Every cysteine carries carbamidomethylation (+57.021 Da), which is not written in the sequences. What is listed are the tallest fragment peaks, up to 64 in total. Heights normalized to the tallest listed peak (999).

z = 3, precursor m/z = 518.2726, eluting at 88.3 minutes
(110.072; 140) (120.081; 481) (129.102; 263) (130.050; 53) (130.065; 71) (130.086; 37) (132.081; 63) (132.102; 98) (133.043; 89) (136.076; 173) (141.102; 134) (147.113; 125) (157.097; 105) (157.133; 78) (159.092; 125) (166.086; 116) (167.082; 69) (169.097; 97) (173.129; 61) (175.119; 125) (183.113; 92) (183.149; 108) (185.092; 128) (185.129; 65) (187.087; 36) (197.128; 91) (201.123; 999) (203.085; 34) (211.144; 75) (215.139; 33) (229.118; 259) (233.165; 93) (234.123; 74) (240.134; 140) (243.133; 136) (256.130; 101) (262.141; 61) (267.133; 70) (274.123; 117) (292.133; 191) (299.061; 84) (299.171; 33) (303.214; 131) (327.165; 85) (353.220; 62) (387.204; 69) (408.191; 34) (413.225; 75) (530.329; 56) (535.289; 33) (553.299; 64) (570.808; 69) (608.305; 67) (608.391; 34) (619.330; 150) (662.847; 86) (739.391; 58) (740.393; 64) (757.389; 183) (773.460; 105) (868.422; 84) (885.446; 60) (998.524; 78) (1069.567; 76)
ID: DLSPAALQGFYKDK
Confidence: confident
Other possibilities: none
Mods: none
Molecular formula: C71H109N17O22
Monoisotopic mass: 1551.7933 Da
Precursor mass error: +1.7 ppm
Share of listed intensity explained: 61%
Bonds covered: 10 of 13
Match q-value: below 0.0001
Stretches of unproven order: D1-L2, G9-F10, Y11-K12
Annotated peaks: 201.123 a2; 120.081 immonium F; 129.102 y1-H2O; 229.118 b2; 757.389 y6; 136.076 immonium Y; 619.330 y11^2; 240.134 internal-PAA; 141.102 internal-PA-CO; 185.092 internal-SP; 147.113 y1; 157.097 internal-SP-CO; 256.130 internal-SPA; 169.097 internal-PA; 662.847 y12^2; 327.165 internal-SPAA; 868.422 y7-NH3; 157.133 internal-AL-CO; 998.524 y8; 1069.567 y9; 413.225 y11^3; 570.808 y10^2; 167.082 internal-SP-H2O; 185.129 internal-AL; 553.299 y4; 353.220 internal-PAAL; 262.141 y2; 885.446 y7; 130.086 y1-NH3; 535.289 y9^2; 299.171 internal-LQG

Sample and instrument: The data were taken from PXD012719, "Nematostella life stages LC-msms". This one is from Nematostella vectensis. The digestion used trypsin. Acquisition details: instrument Q Exactive, fragmentation HCD.